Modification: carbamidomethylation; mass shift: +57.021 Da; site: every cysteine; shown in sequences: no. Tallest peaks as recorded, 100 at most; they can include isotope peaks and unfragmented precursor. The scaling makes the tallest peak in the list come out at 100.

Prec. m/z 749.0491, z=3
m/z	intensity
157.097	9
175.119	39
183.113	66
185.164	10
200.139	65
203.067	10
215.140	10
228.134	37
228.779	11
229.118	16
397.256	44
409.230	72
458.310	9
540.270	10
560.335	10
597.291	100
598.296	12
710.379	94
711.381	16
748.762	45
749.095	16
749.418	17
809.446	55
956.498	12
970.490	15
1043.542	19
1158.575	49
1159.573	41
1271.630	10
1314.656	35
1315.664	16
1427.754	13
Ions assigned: 175.119 [y1 +R], 409.230 [y3 +PH], 540.270 [y4 +M], 597.291 [y5 +G], 710.379 [y6 +I], 809.446 [y7 +V], 1043.542 [y9 +SF], 1158.575 [y10 +D], 1314.656 [y12 +GV], 1427.754 [y13 +L], 228.134 [b2 +QV], 970.490 [b10-H2O], 200.139 [a2], 157.097 [internal-GV], 203.067 [internal-DS], 215.140 [internal-TL], 229.118 [internal-ID], 598.296 [y5 isotope], 711.381 [y6 isotope], 1159.573 [y10 isotope], 1315.664 [y12 isotope]
Putative IDs:
- QVIDSSSTLGVDSFVIGMPHR | 99%
PTMs: none; Elemental formula: C97H157N27O32S; Calculated mass: 2244.1209 Da; Bond coverage: 11 of 20; From protein: 2-oxoglutarate dehydrogenase, mitochondrial (ogdh-1, O61199); Species: Caenorhabditis elegans; Precursor neutral mass: 2244.125 Da

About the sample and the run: Origin (species): Caenorhabditis elegans. Sample details: material: whole animals, neuronal proteins labelled by TurboID; genotype: pkc-1(nj3) loss of function; pan-neuronal TurboID; time: young adult; extract: streptavidin-enriched proteins, total peptides. Digest: trypsin. These are HCD spectra acquired on Q Exactive HF.